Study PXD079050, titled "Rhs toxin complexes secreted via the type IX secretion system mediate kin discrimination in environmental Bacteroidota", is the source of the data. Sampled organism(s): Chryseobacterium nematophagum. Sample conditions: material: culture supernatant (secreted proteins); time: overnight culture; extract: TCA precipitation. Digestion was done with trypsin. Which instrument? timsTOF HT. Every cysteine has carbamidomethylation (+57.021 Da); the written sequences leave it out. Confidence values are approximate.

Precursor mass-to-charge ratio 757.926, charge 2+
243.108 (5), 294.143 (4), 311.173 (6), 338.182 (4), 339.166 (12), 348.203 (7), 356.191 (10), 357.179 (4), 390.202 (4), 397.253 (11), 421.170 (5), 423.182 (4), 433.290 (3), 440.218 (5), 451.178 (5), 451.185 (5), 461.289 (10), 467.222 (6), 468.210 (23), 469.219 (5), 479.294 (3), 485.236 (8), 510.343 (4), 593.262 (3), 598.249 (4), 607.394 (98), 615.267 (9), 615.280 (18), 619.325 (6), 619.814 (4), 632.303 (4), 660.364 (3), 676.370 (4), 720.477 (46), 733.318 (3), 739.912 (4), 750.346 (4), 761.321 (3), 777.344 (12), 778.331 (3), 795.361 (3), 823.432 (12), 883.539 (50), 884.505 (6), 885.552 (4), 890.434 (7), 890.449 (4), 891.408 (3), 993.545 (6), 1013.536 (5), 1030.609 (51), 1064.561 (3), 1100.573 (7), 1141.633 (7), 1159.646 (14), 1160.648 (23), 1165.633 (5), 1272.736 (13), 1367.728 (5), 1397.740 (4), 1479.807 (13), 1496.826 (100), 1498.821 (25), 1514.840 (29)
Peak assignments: y(3) (397.253); y(4) (510.343); y(5) (607.394); y(6) (720.477); y(7) (883.539); y(8) (1030.609); y(9) (1159.646); y(10) (1272.736); b(2) (243.108); b(3) (356.191); b(4) (485.236); b(5) (632.303); b(6) (795.361); y(9)-H2O (1141.633); b(3)-H2O (338.182); b(3)-NH3 (339.166); b(4)-H2O (467.222); b(4)-NH3 (468.210); b(5)-NH3 (615.280); b(6)-H2O (777.344); b(6)-NH3 (778.331); b(7)-H2O (890.434); b(9)-H2O (1100.573); b(10)-H2O++ (619.325); b(10)-NH3++ (619.814); p (1514.840); int PLH (348.203); int NLE (357.179); int LEF (390.202); int LPLH (461.289)
Potential peptides: {"QNLEFYLPLHLK": "99%"}
Calculated monoisotopic mass: 1513.8293 Da
Backbone bonds with an ion: 8 of 11
Precursor neutral mass: 1513.837 Da
Residues the ladder does not order: Q1-N2, H10-K12